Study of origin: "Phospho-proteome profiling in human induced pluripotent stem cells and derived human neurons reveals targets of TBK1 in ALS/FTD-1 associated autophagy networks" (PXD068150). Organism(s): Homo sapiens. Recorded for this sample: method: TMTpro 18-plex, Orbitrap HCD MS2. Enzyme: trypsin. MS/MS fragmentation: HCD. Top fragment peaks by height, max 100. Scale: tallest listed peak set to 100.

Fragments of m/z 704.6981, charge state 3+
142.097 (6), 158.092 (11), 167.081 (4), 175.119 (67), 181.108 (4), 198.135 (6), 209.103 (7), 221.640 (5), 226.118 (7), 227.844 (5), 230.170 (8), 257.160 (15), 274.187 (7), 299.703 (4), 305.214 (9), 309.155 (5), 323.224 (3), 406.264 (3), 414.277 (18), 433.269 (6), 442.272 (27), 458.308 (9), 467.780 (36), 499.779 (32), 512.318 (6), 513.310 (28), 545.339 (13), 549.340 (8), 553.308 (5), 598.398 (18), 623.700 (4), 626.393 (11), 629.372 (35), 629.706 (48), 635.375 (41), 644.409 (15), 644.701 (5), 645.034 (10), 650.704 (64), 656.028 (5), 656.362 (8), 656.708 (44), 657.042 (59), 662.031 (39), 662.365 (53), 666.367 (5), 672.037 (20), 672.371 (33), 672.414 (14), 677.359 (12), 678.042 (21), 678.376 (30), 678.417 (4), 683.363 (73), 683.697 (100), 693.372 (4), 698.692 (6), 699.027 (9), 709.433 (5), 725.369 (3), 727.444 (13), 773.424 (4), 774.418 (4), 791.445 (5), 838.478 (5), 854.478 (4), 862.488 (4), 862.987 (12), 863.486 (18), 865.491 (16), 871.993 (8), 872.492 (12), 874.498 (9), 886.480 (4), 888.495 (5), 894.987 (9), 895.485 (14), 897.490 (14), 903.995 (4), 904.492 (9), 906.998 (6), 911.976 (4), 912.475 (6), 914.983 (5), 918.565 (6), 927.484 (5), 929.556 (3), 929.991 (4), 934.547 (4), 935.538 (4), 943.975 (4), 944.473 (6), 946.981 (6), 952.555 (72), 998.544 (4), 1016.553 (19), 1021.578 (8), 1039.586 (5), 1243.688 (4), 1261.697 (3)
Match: (+304.21)-HAIM(+15.99)RS(+79.97)PQM(+15.99)VSAIVR (almost certain, 99%)
PTMs: a TMTpro tag on the N-terminus, oxidation on M4, phosphorylation on S6 and oxidation on M9
Chemical formula: C80[13C]7H152N25[15N]2O27PS2
Calculated mass: 2111.0706 Da
Precursor error: +0.9 ppm
Matched intensity: 43%
Protein match: Catenin beta-1 (CTNNB1, P35222)
Residues the ladder does not order: R5-S6, P7-Q8, A12-I13
Peak identities:
ion	m/z
y1	175.12
y2	274.19
y4	458.31
y5	545.34
y6	644.41
y7	791.45
y9	1016.55
b1	442.27
b1^2	221.64
b2	513.31
b2^2	257.16
b3	626.39
b4	773.42
y1-NH3	158.09
y7-CH4SO	727.44
y7-NH3	774.42
y9-CH4SO	952.56
b4-CH4SO	709.43
b6-H3PO4	998.54
b6-H3PO4^2	499.78
a1	414.28
a3	598.40
parent-H3PO4^3	672.04
parent-CH4SO^3	683.36
parent-H2O^3	698.69
parent-NH3^3	699.03
intact tag	305.21
parent-H3PO4^3 13C	672.37
parent-CH4SO^3 13C	683.70